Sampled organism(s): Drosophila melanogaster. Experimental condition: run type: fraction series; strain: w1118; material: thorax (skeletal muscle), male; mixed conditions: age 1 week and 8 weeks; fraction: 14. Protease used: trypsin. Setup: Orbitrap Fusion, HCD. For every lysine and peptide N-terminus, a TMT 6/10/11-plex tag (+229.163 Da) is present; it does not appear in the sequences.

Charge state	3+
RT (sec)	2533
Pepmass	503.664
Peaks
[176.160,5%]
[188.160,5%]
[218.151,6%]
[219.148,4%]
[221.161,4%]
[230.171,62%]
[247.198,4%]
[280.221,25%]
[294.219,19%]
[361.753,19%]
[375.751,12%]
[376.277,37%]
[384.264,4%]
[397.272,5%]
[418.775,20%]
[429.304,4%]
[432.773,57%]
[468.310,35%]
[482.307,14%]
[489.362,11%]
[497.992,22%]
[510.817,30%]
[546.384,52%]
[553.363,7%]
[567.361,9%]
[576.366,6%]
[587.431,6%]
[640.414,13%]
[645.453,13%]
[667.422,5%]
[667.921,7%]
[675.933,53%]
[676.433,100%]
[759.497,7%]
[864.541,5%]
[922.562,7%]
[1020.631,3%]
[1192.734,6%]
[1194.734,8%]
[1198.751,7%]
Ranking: {"KYNVGIK": 0.99}
Calculated mass: 1507.9695 Da
Share of listed intensity explained: 51%
Backbone bonds with an ion: 6 of 6
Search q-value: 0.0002
Order not shown by the fragments: none
Interpreted peaks: 230.171 intact tag, 294.219 b1^2, 375.751 b2^2, 376.277 y1, 432.773 b3^2, 482.307 b4^2, 489.362 y2, 497.992 precursor-NH3^3, 510.817 b5^2, 546.384 y3, 567.361 b6^2, 587.431 b1, 645.453 y4, 759.497 y5, 864.541 b3, 922.562 y6, 1020.631 b5